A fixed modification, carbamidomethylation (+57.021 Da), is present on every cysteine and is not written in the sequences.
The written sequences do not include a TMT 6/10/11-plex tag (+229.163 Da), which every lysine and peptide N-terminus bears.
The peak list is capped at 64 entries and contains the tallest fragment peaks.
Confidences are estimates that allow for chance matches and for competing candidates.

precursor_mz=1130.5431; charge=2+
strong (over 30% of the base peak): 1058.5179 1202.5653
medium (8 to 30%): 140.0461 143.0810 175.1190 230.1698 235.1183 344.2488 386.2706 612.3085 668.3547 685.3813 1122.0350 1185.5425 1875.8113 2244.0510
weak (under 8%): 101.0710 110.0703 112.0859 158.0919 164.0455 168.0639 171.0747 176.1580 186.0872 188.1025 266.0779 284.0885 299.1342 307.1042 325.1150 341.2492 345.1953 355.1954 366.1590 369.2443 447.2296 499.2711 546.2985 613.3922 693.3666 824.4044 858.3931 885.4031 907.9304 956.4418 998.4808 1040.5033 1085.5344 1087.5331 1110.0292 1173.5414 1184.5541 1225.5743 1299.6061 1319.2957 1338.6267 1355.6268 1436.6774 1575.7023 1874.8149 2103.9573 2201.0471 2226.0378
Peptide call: RPSDICEDPHMFVGGASR
Estimated confidence: 0.99
Modifications: only the fixed ones; Formula: C92[13C]4H151N28[15N]O30S2; Precursor error: -0.5 ppm; Intensity explained: 61%; Cleavages seen: 10 of 17; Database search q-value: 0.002; Source protein: Uncharacterized protein (NEMVEDRAFT_v1g243450, A7S7W7); Taxon: Nematostella vectensis; Residues whose order the peaks leave open: P2-D4, I5-E7, G14-S17
Labelled peaks:
175.1190,y1
447.2296,y5
546.2985,y6
693.3666,y7
824.4044,y8
1058.5179,y10
1173.5414,y11
1575.7023,y14
1874.8149,y17
386.2706,b1
685.3813,b4
1087.5331,b7
1202.5653,b8
1299.6061,b9
1436.6774,b10
158.0919,y1-NH3
1040.5033,y10-H2O
668.3547,b4-NH3
1184.5541,b8-H2O
1185.5425,b8-NH3
1122.0350,precursor-NH3²⁺
186.0872,int(GGA)
235.1183,int(PH)
366.1590,int(PHM)
110.0703,Imm-H
112.0859,Imm-R-NH3
230.1698,cleaved tag

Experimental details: Derived from Nematostella vectensis. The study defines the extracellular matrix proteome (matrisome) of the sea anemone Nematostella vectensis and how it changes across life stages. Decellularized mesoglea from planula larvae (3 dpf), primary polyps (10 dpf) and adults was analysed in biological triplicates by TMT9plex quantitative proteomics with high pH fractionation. Sample details: material: decellularized mesoglea (extracellular matrix). Proteins were proteolysed with trypsin. MS used: Q Exactive.